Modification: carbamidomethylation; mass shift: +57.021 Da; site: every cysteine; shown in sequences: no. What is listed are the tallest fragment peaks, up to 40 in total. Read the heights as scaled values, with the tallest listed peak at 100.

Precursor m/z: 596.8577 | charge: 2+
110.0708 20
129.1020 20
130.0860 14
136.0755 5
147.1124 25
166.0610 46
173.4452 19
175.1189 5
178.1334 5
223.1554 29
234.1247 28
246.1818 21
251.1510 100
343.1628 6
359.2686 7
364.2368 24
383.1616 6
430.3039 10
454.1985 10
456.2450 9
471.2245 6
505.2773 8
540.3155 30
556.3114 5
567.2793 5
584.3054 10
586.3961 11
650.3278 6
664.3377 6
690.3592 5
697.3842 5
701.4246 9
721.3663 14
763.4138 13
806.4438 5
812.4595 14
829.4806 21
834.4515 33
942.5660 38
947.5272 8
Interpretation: IHIQDGVAIVK - 99%
Calculated monoisotopic mass: 1191.6976 Da
Mass error: +2.8 ppm
Matched intensity: 69%
Cleavages seen: 10 of 10
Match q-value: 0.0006
Protein: Creatinase (HMPREF0397_1178, D5RD93)
Protein's organism: Fusobacterium nucleatum
Residues the ladder does not order: none
Fragment annotation: 110.07 (immonium H); 129.10 (y1-H2O); 130.09 (y1-NH3); 147.11 (y1); 223.16 (a2); 246.18 (y2); 251.15 (b2); 343.16 (int DGVA); 359.27 (y3); 364.24 (b3); 430.30 (y4); 540.32 (y10++); 586.40 (y6); 664.34 (b6); 701.42 (y7); 763.41 (b7); 812.46 (y8-NH3); 829.48 (y8); 834.45 (b8); 942.57 (y9); 947.53 (b9)

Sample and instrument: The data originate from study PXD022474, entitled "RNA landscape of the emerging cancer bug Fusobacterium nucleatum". The sample was obtained from Fusobacterium nucleatum subsp. nucleatum ATCC 23726. Protease: trypsin. The measurements used Orbitrap Fusion as the mass spectrometer and HCD for fragmentation.